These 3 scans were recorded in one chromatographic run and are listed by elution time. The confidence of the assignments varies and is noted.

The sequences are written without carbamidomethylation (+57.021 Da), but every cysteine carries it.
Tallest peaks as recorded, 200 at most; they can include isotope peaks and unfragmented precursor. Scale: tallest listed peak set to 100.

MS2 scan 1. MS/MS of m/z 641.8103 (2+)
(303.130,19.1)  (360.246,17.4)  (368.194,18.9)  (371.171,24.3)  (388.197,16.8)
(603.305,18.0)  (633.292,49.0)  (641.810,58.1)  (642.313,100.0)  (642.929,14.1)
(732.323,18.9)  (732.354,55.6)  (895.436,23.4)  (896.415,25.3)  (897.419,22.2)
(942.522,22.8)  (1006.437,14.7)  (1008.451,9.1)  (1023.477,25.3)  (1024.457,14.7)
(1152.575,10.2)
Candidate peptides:
  MKQYEDELAR	fairly high
Bond coverage: 4 of 9; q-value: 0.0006; Order not shown by the fragments: M1-K2, D6-R10
Marked peaks:
- b3-NH3, 371.171
- b3, 388.197
- y5, 603.305
- prec-NH3++, 633.292
- prec++, 641.810
- y6, 732.354
- y8-NH3, 1006.437
- y8, 1023.477

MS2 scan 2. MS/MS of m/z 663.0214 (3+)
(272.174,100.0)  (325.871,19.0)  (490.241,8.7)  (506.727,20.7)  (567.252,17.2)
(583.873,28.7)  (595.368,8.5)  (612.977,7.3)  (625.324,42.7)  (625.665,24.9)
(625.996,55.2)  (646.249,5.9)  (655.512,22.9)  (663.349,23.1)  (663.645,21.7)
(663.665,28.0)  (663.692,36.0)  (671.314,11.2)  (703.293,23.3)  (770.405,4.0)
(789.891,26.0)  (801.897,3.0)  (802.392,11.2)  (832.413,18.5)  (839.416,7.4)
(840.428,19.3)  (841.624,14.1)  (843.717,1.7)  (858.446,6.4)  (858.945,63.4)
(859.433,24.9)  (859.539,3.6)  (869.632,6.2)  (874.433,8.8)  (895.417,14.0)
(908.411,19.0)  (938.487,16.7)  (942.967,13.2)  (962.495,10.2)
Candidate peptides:
  IPVVWDEQHIGKTPDPR	fairly high
Bond coverage: 6 of 16; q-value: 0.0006; Order not shown by the fragments: P2-V4, D6-E7, Q8-I10, G11-D15, P16-R17
Marked peaks:
- y2, 272.174
- b5, 595.368
- y16+++, 625.324
- y7, 770.405
- y13++, 789.891
- b7, 839.416
- b15++, 858.446

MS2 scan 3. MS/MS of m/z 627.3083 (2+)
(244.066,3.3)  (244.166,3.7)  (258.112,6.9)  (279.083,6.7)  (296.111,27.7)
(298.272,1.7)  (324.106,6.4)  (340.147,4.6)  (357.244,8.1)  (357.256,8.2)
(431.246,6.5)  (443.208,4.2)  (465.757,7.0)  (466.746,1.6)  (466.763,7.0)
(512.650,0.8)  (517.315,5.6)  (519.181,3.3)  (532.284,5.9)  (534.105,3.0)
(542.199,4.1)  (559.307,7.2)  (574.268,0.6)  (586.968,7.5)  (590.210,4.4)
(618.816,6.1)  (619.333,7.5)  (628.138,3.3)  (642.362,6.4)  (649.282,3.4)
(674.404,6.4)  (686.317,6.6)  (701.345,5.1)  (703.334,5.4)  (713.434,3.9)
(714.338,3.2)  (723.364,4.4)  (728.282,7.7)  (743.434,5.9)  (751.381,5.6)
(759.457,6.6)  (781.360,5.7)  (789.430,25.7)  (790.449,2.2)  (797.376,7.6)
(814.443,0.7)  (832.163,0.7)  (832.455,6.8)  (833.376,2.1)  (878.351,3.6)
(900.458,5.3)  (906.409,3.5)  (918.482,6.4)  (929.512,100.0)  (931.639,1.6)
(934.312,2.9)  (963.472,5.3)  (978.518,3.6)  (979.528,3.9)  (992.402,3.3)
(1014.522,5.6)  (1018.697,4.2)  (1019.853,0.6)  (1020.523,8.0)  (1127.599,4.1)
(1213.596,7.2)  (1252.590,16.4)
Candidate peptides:
  YATEFGMPLPK	medium
Marked peaks:
- y2, 244.166
- y3, 357.244
- y6, 642.362
- y7, 789.430
- y8-H2O, 900.458
- y8, 918.482

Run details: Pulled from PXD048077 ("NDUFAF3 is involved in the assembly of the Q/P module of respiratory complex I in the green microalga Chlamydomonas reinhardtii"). This sample is of Chlamydomonas reinhardtii origin. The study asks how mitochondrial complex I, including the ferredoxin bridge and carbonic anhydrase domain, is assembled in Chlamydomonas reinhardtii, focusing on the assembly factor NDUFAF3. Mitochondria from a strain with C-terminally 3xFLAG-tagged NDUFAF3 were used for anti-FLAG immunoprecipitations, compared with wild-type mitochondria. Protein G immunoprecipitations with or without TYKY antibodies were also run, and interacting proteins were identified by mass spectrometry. Sample conditions: material: purified mitochondria; extract: immunoprecipitation eluate. The protease used was trypsin. Acquisition instrument: Q Exactive.